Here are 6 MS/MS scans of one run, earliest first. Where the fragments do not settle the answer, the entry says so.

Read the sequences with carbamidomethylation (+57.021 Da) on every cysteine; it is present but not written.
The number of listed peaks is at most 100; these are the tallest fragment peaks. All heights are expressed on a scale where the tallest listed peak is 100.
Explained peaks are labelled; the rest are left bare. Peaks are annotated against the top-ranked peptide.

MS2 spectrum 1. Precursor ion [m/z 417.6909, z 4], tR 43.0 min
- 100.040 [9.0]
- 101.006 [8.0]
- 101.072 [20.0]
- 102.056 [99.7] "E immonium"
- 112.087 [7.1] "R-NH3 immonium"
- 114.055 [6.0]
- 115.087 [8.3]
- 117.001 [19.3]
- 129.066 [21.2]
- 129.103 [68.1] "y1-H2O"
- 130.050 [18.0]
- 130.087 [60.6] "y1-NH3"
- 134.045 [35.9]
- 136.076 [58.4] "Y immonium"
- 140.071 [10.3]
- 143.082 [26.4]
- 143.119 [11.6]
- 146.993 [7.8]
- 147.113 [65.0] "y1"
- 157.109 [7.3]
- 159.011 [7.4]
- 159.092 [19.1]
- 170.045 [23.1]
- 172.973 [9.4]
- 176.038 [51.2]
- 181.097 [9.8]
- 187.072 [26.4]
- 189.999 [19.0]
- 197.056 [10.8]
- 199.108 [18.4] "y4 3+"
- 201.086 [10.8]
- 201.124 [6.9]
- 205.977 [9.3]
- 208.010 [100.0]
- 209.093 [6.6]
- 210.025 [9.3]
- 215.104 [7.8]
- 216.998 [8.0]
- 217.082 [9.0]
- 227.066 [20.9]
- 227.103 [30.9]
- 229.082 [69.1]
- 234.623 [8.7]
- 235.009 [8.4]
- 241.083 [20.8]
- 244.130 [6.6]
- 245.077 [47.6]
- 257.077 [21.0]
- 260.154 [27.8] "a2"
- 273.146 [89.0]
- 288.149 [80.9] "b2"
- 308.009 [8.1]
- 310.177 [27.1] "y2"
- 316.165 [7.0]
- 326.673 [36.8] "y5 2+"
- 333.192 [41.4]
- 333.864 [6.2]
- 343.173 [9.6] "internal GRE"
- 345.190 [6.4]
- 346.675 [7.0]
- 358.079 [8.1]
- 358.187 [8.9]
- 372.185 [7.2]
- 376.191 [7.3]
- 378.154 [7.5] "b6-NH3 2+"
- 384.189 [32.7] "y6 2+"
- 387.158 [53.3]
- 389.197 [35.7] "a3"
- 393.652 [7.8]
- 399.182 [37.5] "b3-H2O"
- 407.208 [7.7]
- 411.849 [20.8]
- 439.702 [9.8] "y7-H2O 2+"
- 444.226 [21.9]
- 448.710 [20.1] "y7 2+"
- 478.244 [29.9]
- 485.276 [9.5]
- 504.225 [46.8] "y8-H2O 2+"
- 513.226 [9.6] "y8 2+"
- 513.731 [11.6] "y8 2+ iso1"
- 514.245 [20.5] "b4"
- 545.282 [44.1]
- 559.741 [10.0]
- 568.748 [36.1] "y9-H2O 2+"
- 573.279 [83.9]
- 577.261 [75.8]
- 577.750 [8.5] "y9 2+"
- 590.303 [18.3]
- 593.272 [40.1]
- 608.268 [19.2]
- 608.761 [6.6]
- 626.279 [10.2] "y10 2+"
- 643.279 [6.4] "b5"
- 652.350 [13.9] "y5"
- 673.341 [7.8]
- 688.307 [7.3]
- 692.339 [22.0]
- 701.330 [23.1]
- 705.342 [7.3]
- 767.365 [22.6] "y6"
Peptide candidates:
#1 RMEPEEEN[Deamidated]GREYK	0.99
Molecular formula: C68H106N20O27S; Bond coverage: 10 of 12; Taxon: Homo sapiens; Observed mass: 1666.734 Da

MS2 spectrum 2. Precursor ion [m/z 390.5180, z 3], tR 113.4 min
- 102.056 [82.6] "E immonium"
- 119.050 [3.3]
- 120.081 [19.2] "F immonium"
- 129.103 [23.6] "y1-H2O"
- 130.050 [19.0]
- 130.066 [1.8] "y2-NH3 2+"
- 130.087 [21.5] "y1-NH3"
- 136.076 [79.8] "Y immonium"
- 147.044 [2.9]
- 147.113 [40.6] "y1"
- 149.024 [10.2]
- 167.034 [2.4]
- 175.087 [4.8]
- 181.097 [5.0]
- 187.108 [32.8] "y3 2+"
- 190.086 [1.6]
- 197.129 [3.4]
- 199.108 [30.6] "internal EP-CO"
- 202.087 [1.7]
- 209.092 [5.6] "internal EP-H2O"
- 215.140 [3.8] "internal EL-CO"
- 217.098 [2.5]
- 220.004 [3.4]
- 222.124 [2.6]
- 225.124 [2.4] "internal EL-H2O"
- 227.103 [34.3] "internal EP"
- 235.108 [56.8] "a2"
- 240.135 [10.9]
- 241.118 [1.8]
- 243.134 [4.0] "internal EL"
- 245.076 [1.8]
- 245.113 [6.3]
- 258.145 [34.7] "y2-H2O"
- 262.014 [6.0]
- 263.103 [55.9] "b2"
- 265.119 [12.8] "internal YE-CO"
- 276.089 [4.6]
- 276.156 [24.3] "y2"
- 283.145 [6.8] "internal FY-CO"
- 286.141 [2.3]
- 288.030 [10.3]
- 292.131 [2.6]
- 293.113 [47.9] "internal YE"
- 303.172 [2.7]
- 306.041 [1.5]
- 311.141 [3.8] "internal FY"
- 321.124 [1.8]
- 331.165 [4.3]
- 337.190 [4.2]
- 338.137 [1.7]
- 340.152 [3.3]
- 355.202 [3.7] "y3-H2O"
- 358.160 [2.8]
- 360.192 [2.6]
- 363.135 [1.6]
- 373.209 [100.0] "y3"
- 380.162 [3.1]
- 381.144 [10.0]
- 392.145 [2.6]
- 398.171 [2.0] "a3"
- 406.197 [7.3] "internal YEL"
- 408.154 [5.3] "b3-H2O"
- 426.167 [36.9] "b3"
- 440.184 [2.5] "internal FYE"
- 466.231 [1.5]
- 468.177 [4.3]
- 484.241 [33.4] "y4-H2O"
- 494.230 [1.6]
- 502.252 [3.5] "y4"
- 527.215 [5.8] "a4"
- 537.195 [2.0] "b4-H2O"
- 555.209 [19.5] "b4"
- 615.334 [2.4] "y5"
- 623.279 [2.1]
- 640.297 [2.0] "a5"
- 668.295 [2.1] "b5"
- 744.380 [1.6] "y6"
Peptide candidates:
#1 DFYELEPEK	0.99
Molecular formula: C54H76N10O19; Bond coverage: 7 of 8; Taxon: Homo sapiens; Observed mass: 1168.532 Da

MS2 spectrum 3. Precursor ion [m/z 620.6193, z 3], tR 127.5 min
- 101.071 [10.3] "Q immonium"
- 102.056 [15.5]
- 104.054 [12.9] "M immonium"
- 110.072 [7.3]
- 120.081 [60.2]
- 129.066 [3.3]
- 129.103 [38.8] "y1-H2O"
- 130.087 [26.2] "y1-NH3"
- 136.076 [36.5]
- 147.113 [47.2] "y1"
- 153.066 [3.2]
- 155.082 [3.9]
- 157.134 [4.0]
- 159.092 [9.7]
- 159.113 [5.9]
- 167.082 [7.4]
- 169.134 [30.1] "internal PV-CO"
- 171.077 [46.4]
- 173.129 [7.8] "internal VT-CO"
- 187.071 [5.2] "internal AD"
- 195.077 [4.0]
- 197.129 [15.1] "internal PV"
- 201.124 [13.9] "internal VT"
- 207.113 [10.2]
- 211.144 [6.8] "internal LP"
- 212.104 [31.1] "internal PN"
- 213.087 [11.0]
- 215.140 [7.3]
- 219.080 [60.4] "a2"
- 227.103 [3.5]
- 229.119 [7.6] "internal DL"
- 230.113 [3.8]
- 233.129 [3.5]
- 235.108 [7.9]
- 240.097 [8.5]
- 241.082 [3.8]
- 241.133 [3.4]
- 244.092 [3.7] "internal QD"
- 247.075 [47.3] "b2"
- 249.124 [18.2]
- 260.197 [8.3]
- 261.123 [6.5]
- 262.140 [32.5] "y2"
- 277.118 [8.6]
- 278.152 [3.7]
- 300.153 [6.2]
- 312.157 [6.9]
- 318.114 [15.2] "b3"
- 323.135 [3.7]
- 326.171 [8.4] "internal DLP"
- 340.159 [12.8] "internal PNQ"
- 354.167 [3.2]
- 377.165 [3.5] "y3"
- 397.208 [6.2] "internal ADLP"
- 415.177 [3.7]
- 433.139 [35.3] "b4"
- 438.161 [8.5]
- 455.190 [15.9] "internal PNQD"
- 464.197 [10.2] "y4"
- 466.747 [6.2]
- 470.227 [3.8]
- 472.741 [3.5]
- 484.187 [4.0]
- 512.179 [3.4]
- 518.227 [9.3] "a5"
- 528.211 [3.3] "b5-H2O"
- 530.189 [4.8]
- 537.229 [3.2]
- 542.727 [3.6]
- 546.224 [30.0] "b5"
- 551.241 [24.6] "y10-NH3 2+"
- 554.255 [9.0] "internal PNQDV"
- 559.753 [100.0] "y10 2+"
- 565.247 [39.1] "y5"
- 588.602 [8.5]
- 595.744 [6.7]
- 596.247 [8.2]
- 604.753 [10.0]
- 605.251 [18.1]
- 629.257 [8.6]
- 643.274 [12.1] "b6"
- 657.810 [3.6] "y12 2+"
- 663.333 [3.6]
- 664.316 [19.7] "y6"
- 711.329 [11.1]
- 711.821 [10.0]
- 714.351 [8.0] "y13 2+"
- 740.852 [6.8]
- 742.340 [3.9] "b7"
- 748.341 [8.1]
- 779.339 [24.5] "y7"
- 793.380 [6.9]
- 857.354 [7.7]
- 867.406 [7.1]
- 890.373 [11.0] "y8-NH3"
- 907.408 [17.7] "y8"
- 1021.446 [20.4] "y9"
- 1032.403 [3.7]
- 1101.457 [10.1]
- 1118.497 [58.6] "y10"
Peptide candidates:
#1 DMADLPVPNQDVTSDDK	0.99
Molecular formula: C76H122N20O32S; Bond coverage: 15 of 16; Taxon: Homo sapiens; Observed mass: 1858.836 Da

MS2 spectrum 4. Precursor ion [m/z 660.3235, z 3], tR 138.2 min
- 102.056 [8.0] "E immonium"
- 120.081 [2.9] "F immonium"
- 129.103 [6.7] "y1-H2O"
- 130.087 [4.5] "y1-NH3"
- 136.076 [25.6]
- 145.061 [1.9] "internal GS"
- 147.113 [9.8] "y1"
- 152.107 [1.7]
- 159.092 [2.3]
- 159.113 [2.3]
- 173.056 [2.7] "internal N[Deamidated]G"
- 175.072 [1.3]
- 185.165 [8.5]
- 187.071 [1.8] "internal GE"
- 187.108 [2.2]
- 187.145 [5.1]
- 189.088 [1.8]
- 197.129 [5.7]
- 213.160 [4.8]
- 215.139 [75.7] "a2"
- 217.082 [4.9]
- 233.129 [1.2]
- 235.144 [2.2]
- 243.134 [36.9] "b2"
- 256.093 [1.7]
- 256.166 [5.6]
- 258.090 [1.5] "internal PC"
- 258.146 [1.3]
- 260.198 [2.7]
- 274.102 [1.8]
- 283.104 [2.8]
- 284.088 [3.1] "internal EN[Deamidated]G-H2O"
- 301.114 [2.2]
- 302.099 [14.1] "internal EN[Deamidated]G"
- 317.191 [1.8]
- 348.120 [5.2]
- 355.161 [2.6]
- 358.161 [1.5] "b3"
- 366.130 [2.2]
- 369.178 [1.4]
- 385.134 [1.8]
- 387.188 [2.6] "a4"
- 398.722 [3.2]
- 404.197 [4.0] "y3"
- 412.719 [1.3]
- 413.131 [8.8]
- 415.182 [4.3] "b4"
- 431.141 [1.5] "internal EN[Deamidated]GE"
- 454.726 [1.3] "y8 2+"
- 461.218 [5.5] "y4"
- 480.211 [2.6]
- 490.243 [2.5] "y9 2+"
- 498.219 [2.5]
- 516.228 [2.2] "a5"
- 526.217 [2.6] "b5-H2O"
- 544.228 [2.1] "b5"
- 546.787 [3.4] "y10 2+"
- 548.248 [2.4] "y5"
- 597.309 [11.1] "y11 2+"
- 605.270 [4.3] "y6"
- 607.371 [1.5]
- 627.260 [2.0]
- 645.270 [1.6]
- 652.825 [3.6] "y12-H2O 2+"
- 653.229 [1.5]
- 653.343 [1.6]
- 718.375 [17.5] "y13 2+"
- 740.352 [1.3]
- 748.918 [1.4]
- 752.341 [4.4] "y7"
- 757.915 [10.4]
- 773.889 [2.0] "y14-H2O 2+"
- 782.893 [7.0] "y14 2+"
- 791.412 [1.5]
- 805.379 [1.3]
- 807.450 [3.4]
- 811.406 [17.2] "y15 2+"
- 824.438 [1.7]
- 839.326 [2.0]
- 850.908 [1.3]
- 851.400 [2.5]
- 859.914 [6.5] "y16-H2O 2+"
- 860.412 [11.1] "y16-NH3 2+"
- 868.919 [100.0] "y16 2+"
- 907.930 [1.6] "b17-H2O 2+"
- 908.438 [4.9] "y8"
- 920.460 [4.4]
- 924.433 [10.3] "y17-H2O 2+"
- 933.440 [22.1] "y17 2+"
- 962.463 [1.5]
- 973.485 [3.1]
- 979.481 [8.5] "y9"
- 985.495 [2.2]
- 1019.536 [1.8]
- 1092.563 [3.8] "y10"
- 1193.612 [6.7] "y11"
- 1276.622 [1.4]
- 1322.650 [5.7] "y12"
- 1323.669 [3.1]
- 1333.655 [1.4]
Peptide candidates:
#1 LEN[Deamidated]GEIETIARFGSGPCK	0.99
Molecular formula: C84H135N23O30S; Bond coverage: 16 of 17; Taxon: Homo sapiens; Observed mass: 1977.949 Da

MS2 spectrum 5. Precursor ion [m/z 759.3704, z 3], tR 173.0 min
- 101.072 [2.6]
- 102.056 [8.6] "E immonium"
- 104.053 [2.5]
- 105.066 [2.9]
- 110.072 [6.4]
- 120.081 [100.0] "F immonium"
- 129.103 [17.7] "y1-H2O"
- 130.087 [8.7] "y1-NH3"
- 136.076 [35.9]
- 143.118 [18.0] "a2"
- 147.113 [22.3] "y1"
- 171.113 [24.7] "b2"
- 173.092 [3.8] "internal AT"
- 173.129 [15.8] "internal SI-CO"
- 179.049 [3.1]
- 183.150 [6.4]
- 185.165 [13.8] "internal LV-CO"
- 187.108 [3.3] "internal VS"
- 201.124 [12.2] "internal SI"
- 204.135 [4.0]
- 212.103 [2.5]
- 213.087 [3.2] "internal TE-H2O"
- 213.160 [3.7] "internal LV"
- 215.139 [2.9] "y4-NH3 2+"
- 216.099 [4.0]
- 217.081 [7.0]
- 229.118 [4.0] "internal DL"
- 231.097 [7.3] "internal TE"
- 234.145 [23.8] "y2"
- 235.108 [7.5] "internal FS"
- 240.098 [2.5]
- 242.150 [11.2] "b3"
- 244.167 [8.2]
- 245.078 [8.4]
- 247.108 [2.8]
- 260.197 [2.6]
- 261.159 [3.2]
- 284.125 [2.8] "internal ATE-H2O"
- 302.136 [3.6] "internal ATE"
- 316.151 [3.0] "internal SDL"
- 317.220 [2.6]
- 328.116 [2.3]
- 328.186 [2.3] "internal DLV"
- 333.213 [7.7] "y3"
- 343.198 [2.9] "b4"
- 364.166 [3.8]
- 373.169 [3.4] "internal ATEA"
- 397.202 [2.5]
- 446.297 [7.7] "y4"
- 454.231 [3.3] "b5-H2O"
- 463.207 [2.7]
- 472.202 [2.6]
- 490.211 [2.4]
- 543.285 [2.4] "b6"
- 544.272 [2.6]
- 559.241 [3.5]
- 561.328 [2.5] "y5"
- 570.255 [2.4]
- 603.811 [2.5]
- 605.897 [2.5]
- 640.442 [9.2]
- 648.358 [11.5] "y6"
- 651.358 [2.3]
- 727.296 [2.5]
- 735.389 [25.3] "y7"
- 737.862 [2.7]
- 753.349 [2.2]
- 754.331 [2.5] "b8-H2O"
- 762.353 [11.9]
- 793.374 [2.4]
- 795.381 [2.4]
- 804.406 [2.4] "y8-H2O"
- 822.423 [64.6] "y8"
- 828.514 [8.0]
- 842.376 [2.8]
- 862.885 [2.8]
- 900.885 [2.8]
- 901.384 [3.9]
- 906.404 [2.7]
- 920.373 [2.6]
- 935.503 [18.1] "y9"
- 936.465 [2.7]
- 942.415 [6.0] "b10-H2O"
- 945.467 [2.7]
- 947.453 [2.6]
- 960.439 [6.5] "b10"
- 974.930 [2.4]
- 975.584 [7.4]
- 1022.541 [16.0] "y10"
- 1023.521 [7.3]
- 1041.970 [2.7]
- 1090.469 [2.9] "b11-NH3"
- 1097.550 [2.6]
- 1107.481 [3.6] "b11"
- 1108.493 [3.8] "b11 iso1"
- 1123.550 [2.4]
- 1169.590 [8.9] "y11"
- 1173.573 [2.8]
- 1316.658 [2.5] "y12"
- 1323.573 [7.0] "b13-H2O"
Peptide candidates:
#1 AVATEANN[Deamidated]STFFSISSSDLVSK	0.50
#2 AVATEAN[Deamidated]NSTFFSISSSDLVSK	0.45
Localization is not certain.
Taxon: Homo sapiens; Observed mass: 2275.089 Da

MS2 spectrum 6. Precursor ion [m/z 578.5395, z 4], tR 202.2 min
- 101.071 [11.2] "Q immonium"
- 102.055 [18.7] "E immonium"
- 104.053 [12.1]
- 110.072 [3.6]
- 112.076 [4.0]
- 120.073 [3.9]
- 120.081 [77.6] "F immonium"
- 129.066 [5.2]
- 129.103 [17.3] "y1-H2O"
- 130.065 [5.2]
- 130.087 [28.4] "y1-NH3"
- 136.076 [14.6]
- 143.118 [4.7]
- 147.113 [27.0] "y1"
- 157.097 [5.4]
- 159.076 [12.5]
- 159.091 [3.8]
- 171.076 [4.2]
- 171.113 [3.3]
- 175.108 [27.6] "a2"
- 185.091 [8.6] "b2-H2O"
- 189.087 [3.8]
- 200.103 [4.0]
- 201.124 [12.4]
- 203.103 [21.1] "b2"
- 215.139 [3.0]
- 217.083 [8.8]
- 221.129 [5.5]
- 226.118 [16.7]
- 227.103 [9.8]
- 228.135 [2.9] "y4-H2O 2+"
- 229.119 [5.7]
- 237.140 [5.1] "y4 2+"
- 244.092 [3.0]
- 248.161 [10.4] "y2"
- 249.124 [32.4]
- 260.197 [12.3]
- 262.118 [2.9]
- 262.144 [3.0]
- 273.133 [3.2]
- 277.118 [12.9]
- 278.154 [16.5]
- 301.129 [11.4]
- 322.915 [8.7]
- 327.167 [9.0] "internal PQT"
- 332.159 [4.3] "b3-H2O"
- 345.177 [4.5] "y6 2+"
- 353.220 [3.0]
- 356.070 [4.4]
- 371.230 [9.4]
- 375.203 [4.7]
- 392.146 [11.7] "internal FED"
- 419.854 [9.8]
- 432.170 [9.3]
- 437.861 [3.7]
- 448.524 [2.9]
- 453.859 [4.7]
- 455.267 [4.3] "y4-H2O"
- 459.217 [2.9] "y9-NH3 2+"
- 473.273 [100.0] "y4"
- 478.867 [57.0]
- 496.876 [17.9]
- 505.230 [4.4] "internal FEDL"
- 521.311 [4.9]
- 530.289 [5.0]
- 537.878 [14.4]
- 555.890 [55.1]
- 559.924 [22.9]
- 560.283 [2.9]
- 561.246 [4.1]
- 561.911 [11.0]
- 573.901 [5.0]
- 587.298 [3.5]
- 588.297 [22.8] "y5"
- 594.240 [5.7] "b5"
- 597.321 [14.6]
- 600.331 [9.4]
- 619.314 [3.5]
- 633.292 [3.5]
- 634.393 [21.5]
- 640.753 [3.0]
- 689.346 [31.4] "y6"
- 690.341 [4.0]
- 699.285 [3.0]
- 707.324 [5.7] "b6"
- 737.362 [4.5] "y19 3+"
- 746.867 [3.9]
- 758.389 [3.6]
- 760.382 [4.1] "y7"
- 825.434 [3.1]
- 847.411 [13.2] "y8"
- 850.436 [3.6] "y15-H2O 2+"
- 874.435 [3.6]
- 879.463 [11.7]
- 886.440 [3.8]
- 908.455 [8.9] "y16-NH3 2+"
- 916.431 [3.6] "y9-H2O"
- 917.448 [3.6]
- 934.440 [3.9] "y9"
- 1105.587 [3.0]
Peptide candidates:
#1 TTFEDLIQRCLSSATDPQTK	0.99
Molecular formula: C97H159N27O36S; Bond coverage: 12 of 19; Taxon: Homo sapiens; Observed mass: 2310.129 Da

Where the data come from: The sample was prepared from Homo sapiens. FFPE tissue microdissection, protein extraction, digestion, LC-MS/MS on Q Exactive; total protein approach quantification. Experimental condition: material: colorectal tissue, microdissected cells (FFPE); clinical group: adenoma. enzyme=trypsin. The fragments were produced by HCD.